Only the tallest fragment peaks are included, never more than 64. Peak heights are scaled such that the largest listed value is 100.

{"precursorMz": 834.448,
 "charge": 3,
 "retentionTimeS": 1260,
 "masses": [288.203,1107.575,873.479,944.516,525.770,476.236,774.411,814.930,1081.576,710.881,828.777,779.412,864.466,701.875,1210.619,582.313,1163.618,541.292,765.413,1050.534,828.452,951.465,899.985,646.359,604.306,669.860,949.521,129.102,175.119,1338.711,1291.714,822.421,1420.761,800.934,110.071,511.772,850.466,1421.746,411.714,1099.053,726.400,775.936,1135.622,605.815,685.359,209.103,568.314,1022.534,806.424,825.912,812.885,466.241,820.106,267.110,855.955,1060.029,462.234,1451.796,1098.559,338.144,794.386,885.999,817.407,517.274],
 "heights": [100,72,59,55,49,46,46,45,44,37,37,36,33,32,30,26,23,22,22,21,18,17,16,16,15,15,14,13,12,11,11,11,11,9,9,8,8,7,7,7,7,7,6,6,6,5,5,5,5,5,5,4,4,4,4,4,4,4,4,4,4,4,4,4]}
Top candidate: GIGRETAHEVIKEHAVAVSNDLR
Assignment confidence: 99%
Mods: none; Intensity explained: 90%; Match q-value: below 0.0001; From protein: Adenylosuccinate lyase (Amuc_1941, B2UNN8); Protein's organism: Akkermansia muciniphila; Order not fixed by the main ion series: G1-A7, N20-D21
Ion assignments: y2 = 288.203, b21(2+) = 1107.575, y8 = 873.479, y9 = 944.516, b10(2+) = 525.770, b9(2+) = 476.236, y7 = 774.411, b15(2+) = 814.930, y10 = 1081.576, b13(2+) = 710.881, prec-17(3+) = 828.777, b14(2+) = 779.412, b16(2+) = 864.466, b13-18(2+) = 701.875, y11 = 1210.619, b11(2+) = 582.313, b11 = 1163.618, y10(2+) = 541.292, b10 = 1050.534, b9 = 951.465, b17(2+) = 899.985, b12(2+) = 646.359, y5 = 604.306, y12(2+) = 669.860, b18(2+) = 949.521, y1 = 175.119, y12 = 1338.711, b12 = 1291.714, b8 = 822.421, b13 = 1420.761, immonium H = 110.071, b8(2+) = 411.714, b21-17(2+) = 1099.053, y13(2+) = 726.400, y14(2+) = 775.936, a11 = 1135.622, y11(2+) = 605.815, b7 = 685.359, AH internal = 209.103, a10 = 1022.534, b15-17(2+) = 806.424, KEHA internal = 466.241, HE internal = 267.110, b16-17(2+) = 855.955, y13 = 1451.796, b21-18(2+) = 1098.559, AHE internal = 338.144, y4 = 517.274

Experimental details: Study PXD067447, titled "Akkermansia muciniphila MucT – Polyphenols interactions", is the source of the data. organism=Akkermansia muciniphila ATCC BAA-835. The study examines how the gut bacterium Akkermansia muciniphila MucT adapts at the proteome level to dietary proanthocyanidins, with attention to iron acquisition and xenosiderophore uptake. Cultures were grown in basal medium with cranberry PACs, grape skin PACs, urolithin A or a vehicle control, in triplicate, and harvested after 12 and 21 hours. Sample details: strain: MucT (ATCC BAA-835); material: cells; medium: basal medium; treatment: vehicle control; time: 21 h. Proteolysis: trypsin. Acquisition: HCD on Orbitrap Exploris 480.